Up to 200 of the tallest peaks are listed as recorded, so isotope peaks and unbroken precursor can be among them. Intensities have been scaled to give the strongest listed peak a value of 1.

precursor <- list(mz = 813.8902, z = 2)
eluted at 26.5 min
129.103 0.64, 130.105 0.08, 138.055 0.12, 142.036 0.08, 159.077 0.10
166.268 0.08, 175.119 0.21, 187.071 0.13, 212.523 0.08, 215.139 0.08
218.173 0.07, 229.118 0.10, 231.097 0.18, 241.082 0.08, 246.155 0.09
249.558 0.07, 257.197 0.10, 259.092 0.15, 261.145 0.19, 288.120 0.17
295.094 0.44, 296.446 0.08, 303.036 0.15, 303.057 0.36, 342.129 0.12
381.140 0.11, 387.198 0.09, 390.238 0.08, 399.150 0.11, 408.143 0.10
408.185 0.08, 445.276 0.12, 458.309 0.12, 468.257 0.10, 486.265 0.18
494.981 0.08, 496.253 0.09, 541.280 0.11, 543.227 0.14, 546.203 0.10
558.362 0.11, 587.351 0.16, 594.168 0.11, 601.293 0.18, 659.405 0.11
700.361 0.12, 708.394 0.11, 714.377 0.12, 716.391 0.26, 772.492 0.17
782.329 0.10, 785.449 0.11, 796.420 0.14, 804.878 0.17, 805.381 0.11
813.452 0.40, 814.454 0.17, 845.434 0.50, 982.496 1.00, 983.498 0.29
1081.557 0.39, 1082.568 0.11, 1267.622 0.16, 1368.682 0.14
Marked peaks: 175.119 y(1), 246.155 y(2), 458.309 y(4), 587.351 y(5), 716.391 y(6), 845.434 y(7), 982.496 y(8), 1081.557 y(9), 541.280 y(9)++, 1267.622 y(11), 1368.682 y(12), 259.092 b(2), 546.203 b(5), 782.329 b(7), 241.082 b(2)-H2O, 342.129 b(3)-H2O, 399.150 b(4)-H2O, 231.097 a(2), 804.878 prec-H2O++, 159.077 internal-TG, 187.071 internal-GE, 229.118 internal-EV, 288.120 internal-ETG, 805.381 prec-H2O++ 13C, 983.498 y(8) 13C, 1082.568 y(9) 13C
Putative peptide: EETGEVHEEELVAR
Posterior probability: 99%
Formula: C67H107N19O28
Theoretical neutral mass: 1625.7533 Da
Cleavages seen: 10 of 13
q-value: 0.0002
From protein: Neurotensin/neuromedin N (NTS, P30990)

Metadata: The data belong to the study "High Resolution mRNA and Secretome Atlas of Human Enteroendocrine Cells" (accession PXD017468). Biological source: Homo sapiens. Sample details: material: organoid conditioned medium; treatment: forskolin; dose: 10 µM; time: 24 h secretion after 5 days differentiation; extract: 10 kDa filtrate, endogenous peptides. Protease for the digest: trypsin. Spectra were recorded on Q Exactive HF using HCD fragmentation.